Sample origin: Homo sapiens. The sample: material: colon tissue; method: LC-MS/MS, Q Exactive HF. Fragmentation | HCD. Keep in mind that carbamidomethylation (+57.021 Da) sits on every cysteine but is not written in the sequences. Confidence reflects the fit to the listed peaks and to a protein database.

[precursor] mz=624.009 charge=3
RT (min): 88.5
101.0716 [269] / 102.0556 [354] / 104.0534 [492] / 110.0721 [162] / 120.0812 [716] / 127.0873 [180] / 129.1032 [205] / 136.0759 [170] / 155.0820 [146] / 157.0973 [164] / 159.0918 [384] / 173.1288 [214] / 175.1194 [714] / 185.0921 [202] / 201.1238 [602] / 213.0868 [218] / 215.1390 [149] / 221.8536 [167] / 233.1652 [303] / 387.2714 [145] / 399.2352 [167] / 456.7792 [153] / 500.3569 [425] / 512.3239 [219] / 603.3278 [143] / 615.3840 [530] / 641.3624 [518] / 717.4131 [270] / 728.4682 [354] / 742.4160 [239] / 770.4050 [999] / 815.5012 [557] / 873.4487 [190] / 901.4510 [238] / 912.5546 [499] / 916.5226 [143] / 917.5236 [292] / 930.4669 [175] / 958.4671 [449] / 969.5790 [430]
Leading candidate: RIELEEMGPSLDLVLR (prob. 0.99)
Modified residues: none
Share of listed intensity explained: 71%
Backbone bonds with an ion: 12 of 15
Protein match: Ribosome production factor 2 homolog (RPF2, Q9H7B2)
Protein positions: 211-226
Precursor neutral mass: 1869.005 Da
Order not fixed by the main ion series: R1-E3, V14-L15
Ion assignments: 770.4050 b6, 175.1194 y1, 201.1238 internal SL, 815.5012 y7, 615.3840 y5, 641.3624 b5, 912.5546 y8, 104.0534 M immonium, 958.4671 b8, 969.5790 y9, 500.3569 y4, 102.0556 E immonium, 728.4682 y6, 742.4160 a6, 901.4510 b7, 512.3239 b4, 173.1288 internal SL-28, 185.0921 internal PS, 873.4487 a7, 127.0873 b2-17^2+, 399.2352 b3, 157.0973 internal PS-28, 456.7792 y8^2+, 155.0820 internal GP, 387.2714 y3